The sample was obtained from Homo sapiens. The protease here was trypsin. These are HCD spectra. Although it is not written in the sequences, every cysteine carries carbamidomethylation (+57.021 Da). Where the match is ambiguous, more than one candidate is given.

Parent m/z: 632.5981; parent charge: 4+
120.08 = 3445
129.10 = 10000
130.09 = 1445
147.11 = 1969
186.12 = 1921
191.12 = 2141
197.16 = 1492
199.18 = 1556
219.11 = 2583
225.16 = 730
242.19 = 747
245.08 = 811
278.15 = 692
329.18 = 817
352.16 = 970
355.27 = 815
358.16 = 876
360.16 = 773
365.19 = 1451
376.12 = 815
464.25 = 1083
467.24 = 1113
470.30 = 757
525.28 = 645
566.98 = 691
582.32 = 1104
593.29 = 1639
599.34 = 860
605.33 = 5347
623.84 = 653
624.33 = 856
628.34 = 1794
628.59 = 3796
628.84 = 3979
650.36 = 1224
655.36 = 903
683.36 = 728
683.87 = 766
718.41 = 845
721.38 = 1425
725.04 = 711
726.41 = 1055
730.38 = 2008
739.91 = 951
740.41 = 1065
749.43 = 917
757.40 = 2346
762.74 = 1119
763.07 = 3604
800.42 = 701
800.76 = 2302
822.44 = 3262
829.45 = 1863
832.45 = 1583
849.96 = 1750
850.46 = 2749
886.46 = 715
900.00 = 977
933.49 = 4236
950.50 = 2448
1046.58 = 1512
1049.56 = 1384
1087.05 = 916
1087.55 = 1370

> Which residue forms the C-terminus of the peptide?
Lysine, symbol K.

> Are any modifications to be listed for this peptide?
No modifications to list.

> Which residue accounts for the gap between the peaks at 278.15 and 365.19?
Spacing 87.04 -> serine (S), residue mass 87.03.

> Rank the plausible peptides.
KLIDEMVGKGFFLVQTKEVSMK
Probability: 99%

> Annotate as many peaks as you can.
m/z 120.08: imm F
m/z 129.10: y_1-H2O
m/z 130.09: y_1-NH3
m/z 147.11: y_1
m/z 186.12: int GK
m/z 225.16: b_2-NH3
m/z 242.19: b_2
m/z 245.08: int DE
m/z 278.15: y_2
m/z 329.18: int VQT
m/z 352.16: int GFF
m/z 355.27: b_3
m/z 358.16: int IDE
m/z 360.16: int EMV
m/z 365.19: y_3
m/z 376.12: int DEM
m/z 464.25: y_4
m/z 467.24: y_8-NH3++
m/z 470.30: b_4
m/z 525.28: y_9++
m/z 566.98: y_15+++
m/z 582.32: b_5-NH3
m/z 593.29: y_5
m/z 599.34: b_5
m/z 628.34: precursor-NH3++++
m/z 628.59: precursor-NH3++++ M+1
m/z 628.84: precursor-NH3++++ M+2
m/z 655.36: y_11++
m/z 683.36: b_12++
m/z 683.87: b_12++ M+1
m/z 721.38: y_6
m/z 725.04: y_19+++
m/z 730.38: b_6
m/z 739.91: b_13++
m/z 740.41: b_13++ M+1
m/z 757.40: y_13++
m/z 762.74: y_20+++
m/z 800.42: y_21+++
m/z 822.44: y_7
m/z 829.45: b_7
m/z 849.96: y_15++
m/z 850.46: y_15++ M+1
m/z 886.46: b_8
m/z 950.50: y_8
m/z 1049.56: y_9
m/z 1087.05: y_19++
m/z 1087.55: y_19++ M+1